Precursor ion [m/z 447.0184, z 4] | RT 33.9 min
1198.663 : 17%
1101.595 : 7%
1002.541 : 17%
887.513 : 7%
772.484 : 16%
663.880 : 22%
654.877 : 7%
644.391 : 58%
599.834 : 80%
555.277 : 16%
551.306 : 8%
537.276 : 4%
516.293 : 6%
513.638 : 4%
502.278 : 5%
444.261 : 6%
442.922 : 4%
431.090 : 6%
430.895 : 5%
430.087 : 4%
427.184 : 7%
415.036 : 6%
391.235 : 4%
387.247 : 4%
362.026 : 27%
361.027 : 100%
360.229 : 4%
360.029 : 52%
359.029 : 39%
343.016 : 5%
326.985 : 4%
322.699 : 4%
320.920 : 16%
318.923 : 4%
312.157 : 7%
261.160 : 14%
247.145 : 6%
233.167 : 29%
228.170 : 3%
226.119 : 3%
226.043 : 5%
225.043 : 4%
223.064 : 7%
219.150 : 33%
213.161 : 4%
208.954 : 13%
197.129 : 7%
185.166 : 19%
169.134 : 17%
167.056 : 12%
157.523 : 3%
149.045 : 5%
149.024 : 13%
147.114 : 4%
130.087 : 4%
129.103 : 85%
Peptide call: VFLVKPVDDKPRPFK - 0.99
Formula: C86H137N21O20
Intensity explained: 49%
Bond coverage: 11 of 14
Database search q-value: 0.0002
Order not shown by the fragments: V1-F2, P11-R12, P13-F14
Interpreted peaks:
129.103	y1-H2O
130.087	y1-NH3
147.114	y1
219.150	a2
247.145	b2
312.157	internal PVD
322.699	y5^2
360.229	b3
391.235	y3
427.184	internal PVDD
442.922	y11^3
444.261	y7^2
513.638	y13^3
551.306	y9^2
555.277	internal PVDDK
599.834	y10^2
644.391	y5
654.877	y11-H2O^2
663.880	y11^2
772.484	y6
887.513	y7
1002.541	y8
1101.595	y9
1198.663	y10

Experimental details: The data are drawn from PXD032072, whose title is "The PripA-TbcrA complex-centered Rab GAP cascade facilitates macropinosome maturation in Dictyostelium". The sample was sourced from Dictyostelium discoideum. Enzymatic digestion was performed using trypsin. Spectra from Q Exactive, fragmentation method HCD.